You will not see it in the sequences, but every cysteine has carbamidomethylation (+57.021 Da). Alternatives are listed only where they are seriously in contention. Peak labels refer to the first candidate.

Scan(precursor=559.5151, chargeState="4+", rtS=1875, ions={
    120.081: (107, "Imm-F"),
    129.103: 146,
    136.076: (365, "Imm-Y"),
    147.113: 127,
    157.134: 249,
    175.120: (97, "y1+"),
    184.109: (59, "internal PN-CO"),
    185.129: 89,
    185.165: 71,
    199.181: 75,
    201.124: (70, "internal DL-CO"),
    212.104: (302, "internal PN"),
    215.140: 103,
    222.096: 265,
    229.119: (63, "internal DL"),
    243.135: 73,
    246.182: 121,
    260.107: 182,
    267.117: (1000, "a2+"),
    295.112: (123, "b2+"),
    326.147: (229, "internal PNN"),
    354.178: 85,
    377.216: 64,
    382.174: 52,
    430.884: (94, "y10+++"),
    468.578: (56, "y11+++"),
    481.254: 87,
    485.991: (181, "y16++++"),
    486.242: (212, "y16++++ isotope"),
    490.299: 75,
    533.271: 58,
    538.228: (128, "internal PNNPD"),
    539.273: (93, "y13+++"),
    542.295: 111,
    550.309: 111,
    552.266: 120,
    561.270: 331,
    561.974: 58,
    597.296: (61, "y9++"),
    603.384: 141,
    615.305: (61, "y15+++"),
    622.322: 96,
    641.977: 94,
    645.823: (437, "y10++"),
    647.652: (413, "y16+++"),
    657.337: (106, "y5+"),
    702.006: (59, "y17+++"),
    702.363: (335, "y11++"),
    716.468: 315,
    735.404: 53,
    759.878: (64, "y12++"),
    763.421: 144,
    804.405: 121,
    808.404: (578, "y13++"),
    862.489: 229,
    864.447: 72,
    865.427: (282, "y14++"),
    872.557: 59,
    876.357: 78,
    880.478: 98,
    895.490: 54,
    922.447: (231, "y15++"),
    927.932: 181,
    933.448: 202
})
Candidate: MYPNNPDLPHRQDFAYTR, probability 0.99
Explained intensity: 56%
Bond coverage: 11 of 17
Measured neutral mass: 2234.031 Da

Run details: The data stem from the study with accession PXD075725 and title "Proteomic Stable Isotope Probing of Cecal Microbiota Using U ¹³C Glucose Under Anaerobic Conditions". Proteins were subjected to digestion with trypsin. How were the spectra acquired? On Orbitrap Fusion Lumos, using HCD.